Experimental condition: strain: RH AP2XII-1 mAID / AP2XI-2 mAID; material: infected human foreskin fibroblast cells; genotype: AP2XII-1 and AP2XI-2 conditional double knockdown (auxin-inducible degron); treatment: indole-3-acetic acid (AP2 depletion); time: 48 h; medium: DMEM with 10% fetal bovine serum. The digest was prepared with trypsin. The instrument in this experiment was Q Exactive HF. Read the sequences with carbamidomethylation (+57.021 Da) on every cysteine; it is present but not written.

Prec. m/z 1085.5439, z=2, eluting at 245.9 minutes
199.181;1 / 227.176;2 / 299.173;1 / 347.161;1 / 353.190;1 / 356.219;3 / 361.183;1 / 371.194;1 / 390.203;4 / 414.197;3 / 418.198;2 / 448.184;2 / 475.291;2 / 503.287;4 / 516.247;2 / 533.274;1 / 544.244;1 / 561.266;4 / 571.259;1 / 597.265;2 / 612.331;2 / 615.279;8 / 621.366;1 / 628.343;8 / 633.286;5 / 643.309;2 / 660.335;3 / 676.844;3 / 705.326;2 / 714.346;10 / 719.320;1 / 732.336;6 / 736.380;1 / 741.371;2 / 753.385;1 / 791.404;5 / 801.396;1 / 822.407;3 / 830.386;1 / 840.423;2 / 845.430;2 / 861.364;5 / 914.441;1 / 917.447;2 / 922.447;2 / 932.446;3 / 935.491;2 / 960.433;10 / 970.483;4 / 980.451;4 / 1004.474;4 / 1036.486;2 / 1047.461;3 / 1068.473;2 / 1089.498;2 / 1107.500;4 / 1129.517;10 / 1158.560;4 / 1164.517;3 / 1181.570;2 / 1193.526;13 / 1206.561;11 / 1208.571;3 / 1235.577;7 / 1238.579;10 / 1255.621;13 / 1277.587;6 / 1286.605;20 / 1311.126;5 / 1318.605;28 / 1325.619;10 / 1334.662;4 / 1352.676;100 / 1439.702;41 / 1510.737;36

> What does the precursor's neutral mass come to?
By the relation M = (m/z − 1.00728) × 2, M is 2169.073 Da.

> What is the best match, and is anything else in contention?
NALDFVASPPSTSFDEVFVK (prob. 0.99)

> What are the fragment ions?
621.37 y5, 736.38 y6, 970.48 y8, 1158.56 y10, 1255.62 y11, 1352.68 y12, 676.84 y12++, 1439.70 y13, 1510.74 y14, 299.17 b3, 414.20 b4, 561.27 b5, 660.34 b6, 475.29 y4-NH3, 1238.58 y11-NH3, 1334.66 y12-H2O, 544.24 b5-NH3, 643.31 b6-NH3, 714.35 b7-NH3, 533.27 a5

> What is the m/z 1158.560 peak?
Ion y10 is the peak at m/z 1158.560: the last 10 residues (STSFDEVFVK), charge 1+.

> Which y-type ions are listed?
y5, y6, y8, y10, y11, y12, y13 and y14.